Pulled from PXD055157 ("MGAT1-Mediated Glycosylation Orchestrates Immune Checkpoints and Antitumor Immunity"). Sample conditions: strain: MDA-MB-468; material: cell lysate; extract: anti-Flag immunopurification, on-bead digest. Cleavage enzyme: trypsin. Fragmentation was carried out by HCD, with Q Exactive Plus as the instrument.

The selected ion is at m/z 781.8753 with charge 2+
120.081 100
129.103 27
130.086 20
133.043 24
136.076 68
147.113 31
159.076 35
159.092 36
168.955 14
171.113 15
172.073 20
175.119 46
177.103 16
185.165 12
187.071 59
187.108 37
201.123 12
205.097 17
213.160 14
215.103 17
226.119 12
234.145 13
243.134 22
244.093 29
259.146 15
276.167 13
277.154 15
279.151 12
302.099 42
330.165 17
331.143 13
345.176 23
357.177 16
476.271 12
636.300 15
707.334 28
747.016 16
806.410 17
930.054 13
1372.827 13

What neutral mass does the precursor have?
Mass (neutral) 1561.736 Da, computed as (m/z − 1.00728) × 2.

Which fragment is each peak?
187.071 b2, 302.099 b3, 159.076 a2, 147.113 y1, 707.334 y6, 129.103 y1-H2O, 133.043 Imm-C(cam), 345.176 y3-H2O, 130.086 y1-NH3, 330.165 internal-IES, 806.410 y7, 357.177 internal-DQL, 636.300 y5, 234.145 y2, 331.143 internal-VAC(cam), 476.271 y4

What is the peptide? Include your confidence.
GEDVDQLVAC(cam)IESK 0.99

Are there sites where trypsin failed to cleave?
No site was missed.

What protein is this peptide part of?
Pyridoxal-dependent decarboxylase domain-containing protein 1 (PDXDC1, Q6P996), residues 472 to 485.